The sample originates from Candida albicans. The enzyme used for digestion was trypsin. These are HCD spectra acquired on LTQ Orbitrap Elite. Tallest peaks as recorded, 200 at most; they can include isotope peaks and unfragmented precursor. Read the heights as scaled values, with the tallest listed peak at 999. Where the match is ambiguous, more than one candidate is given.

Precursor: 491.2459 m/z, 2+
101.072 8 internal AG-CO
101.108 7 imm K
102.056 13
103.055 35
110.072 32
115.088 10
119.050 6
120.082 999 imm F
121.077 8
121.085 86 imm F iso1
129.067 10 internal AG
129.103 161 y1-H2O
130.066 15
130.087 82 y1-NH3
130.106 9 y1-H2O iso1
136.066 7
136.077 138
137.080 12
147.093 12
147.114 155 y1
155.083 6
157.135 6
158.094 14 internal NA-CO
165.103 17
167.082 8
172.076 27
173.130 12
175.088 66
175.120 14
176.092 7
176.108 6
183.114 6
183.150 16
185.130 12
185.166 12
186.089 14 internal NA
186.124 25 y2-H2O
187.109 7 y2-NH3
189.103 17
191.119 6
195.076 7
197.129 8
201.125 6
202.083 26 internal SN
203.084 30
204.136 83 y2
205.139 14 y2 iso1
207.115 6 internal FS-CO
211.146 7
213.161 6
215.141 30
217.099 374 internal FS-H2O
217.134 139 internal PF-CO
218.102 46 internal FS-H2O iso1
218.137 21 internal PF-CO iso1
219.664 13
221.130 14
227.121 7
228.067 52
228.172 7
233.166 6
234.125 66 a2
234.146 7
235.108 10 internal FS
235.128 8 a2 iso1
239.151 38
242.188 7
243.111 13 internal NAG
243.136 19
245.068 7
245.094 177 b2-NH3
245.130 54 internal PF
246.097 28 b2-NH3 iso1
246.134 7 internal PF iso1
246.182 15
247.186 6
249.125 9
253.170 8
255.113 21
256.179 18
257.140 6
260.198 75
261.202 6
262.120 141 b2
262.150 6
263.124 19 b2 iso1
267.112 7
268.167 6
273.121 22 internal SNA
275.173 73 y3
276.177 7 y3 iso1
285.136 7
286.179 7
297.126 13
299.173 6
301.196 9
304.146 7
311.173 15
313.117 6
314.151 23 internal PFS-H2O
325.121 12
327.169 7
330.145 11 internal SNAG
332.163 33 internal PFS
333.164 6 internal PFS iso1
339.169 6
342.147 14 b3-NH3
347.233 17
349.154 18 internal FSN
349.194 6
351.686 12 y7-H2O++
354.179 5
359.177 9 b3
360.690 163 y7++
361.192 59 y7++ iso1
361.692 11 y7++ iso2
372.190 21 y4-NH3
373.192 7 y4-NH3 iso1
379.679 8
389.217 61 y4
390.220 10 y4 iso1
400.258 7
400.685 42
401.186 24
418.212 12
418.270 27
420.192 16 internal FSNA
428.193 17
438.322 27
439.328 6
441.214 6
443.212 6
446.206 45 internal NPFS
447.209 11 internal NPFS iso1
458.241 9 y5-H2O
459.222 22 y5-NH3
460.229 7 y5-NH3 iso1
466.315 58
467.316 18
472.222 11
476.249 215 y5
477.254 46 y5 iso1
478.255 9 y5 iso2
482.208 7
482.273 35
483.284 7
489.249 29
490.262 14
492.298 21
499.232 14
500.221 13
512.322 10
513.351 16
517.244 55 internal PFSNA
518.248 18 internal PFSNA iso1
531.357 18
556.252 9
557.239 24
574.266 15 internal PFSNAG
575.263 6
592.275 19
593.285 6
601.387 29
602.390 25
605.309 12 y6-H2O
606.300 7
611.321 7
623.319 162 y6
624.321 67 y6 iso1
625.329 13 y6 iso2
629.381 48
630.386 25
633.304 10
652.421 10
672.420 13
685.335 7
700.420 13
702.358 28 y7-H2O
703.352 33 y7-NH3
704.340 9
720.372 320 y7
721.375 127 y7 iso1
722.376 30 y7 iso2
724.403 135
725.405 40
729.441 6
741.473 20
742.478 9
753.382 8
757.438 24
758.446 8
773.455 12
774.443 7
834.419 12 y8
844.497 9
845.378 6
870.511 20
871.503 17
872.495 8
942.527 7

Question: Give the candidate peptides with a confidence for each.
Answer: {"FNPFSNAGK": "99%"}

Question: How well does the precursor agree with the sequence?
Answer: Calc. m/z 491.2431, error +5.8 ppm.

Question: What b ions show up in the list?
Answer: b2 and b3.